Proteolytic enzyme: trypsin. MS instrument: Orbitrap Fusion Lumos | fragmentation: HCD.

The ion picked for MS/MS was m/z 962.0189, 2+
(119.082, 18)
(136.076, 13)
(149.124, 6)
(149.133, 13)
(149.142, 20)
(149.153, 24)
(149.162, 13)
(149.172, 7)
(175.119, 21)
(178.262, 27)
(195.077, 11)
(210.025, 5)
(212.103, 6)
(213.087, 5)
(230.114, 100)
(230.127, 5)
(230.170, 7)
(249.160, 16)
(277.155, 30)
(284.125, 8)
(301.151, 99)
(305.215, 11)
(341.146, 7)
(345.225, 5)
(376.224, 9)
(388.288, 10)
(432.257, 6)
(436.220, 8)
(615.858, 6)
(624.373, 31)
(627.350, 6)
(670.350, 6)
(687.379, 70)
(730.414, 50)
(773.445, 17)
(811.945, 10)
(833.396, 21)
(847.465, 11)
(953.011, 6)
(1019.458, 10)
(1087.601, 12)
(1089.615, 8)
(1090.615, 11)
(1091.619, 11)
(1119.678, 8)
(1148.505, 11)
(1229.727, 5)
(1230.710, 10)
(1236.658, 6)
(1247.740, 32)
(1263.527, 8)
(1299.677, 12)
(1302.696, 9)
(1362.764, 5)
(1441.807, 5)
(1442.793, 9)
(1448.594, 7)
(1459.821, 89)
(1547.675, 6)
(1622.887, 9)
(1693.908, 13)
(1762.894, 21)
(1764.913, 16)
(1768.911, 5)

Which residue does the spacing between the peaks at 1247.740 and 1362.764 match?
Gap 115.024: aspartate (D), residue mass 115.027.

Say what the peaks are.
Y immonium (136.08); y1 (175.12); b2-18 (212.10); b2-17 (213.09); b2 (230.11); b3-17 (284.13); b3 (301.15); intact tag (305.22); int. PDQ (341.15); y3 (345.23); y4 (432.26); y9-17^2 (615.86); y9^2 (624.37); y7-17 (670.35); y7 (687.38); y11^2 (730.41); int. PDQK(+304.21) (773.45); y12^2 (811.95); y13^2 (847.47); p-18^2 (953.01); y8 (1119.68); y9-18 (1229.73); y9-17 (1230.71); b8 (1236.66); y9 (1247.74); y10 (1362.76); y11-18 (1441.81); y11-17 (1442.79); y11 (1459.82); y12 (1622.89); y13 (1693.91)

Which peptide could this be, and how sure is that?
TQAYPDQK(+304.21)PGTSGLR (prob. 99%)

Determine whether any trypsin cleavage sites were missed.
Zero.

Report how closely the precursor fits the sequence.
theoretical_mz=962.0164; error=+2.6 ppm.

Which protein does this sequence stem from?
Phosphoglucomutase-1 (Pgm1, Q9D0F9), residues 9 to 23.